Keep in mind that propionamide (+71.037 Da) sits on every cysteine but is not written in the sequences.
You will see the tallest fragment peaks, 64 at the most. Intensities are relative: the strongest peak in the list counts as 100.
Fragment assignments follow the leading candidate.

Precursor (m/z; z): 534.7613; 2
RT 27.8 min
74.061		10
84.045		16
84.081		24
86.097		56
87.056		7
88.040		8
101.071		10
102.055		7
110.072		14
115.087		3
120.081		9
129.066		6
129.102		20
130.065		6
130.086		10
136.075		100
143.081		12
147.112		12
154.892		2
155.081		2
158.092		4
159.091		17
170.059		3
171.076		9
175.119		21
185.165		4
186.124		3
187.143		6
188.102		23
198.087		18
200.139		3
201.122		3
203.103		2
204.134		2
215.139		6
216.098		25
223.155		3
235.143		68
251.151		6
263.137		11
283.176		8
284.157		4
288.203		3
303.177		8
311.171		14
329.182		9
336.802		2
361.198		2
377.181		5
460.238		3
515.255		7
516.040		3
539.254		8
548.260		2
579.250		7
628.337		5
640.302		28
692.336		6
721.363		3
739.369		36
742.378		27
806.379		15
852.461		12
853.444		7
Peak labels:
84.045: immonium E-H2O
86.097: immonium L/I
87.056: immonium N
101.071: immonium Q
102.055: immonium E
136.075: immonium Y
158.092: y1-NH3
175.119: y1
235.143: a2
263.137: b2
303.177: y2
377.181: b3
515.255: y4-CH4SO
579.250: y4
628.337: y5-CH4SO
692.336: y5
742.378: y6-CH4SO
806.379: y6
Suggested sequence: YVNLM(+15.99)EQR
P(correct): 99%
PTMs: oxidation on M5; Precursor mass error: +1.0 ppm; Species: Homo sapiens; Observed mass: 1067.508 Da; Stretches of unproven order: Y1-V2, M5-E6
Another precursor seems to contribute: NTIVTSYNR/2 at m/z 534.28, with b2 216.098, b3 329.182, y4 539.254, y5 640.302, y6 739.369

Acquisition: Taxonomy: Homo sapiens. Conditions of this sample: material: brain tissue, Brodmann area 39; extract: sarkosyl-insoluble fraction; clinical group: corticobasal degeneration. enzyme=trypsin. Fragmentation by HCD; spectra measured on Q Exactive HF.